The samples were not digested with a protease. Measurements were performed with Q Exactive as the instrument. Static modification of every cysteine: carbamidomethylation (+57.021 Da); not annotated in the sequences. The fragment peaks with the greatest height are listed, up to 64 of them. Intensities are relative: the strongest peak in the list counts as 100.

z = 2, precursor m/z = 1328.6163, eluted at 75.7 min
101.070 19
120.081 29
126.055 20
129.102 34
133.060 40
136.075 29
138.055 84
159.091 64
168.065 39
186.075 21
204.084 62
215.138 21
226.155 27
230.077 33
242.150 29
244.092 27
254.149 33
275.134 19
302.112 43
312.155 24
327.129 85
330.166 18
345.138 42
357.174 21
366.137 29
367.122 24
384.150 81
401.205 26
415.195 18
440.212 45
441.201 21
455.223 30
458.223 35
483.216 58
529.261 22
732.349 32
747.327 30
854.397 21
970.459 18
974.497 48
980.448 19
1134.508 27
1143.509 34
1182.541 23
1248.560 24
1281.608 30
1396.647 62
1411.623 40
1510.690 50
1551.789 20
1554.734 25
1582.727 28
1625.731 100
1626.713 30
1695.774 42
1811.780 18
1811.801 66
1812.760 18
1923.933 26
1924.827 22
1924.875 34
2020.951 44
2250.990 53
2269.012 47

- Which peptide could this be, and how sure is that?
  DNPGVYTKVCNYVDWIQDTIAAN (confidence 0.99)

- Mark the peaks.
  101.07: Imm-Q; 133.06: y1; 136.08: Imm-Y; 159.09: Imm-W; 215.14: internal TI; 230.08: b2; 242.15: internal IQ; 244.09: internal QD; 254.15: internal PGV; 275.13: y3; 302.11: internal DW; 312.16: internal DTI-H2O; 327.13: b3; 330.17: internal DTI; 345.14: internal QDT; 357.17: internal IQD; 366.14: b4-H2O; 367.12: b4-NH3; 384.15: b4; 415.20: internal DWI; 455.22: a5; 458.22: internal IQDT; 483.22: b5; 732.35: y7; 747.33: b7; 974.50: b9; 1134.51: b10; 1182.54: b20-H2O²⁺; 1248.56: b11; 1411.62: b12; 1510.69: b13; 1625.73: b14; 1811.80: b15; 1924.88: b16; 2250.99: b19-H2O; 2269.01: b19

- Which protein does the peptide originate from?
  Trypsin-5 (Try5, Q9QUK9), residues 224 to 246 (shared; other genes: 4).

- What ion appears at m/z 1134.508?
  Peak m/z 1134.508 -> b10: the first 10 residues (DNPGVYTKVC), charge 1+.

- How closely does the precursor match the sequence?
  Theoretical m/z = 1328.6210, thus error = -3.6 ppm.

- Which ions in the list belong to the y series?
  y1, y3 and y7.